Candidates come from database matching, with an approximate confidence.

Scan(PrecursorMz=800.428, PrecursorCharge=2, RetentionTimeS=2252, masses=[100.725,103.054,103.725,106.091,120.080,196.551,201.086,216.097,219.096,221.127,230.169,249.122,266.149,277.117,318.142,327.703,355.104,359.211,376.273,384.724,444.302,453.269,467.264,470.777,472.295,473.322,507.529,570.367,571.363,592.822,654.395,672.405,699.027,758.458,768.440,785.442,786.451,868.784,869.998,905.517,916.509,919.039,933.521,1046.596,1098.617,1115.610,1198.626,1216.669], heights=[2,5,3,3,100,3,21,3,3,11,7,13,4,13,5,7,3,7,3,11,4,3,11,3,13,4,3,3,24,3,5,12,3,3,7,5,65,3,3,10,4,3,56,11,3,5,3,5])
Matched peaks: 219.10 = y(2) +EA, 359.21 = b(1) +[TMT6plex]-E, 472.30 = b(2) +I, 571.36 = b(3) +V, 672.41 = b(4) +T, 786.45 = b(5) +N, 933.52 = b(6) +F, 1046.60 = b(7) +L, 201.09 = y(2)-H2O, 654.40 = b(4)-H2O, 768.44 = b(5)-H2O, 1115.61 = b(8)-H2O, 1216.67 = b(9)-H2O, 444.30 = a(2), 758.46 = a(5), 216.10 = TN internal, 221.13 = TF-CO internal, 249.12 = TF internal, 277.12 = FE internal, 120.08 = F immonium, 230.17 = tag ion
Potential peptides: {"[TMT6plex]-EIVTNFLSTFEA": "99%"}
Modified residues: a TMT 6/10/11-plex tag on the N-terminus; Formula: C71[13C]4H115N14[15N]O23; Calculated mass: 1598.8395 Da; Backbone bonds with an ion: 8 of 11; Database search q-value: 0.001

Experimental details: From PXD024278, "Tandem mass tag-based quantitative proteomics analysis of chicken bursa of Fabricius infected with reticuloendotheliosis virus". The sample was prepared from Gallus gallus. The sample: strain: specific-pathogen-free chicken; material: bursa of Fabricius; fraction: 5. Protein digestion was performed with trypsin. Acquisition details: instrument Q Exactive Plus, fragmentation HCD.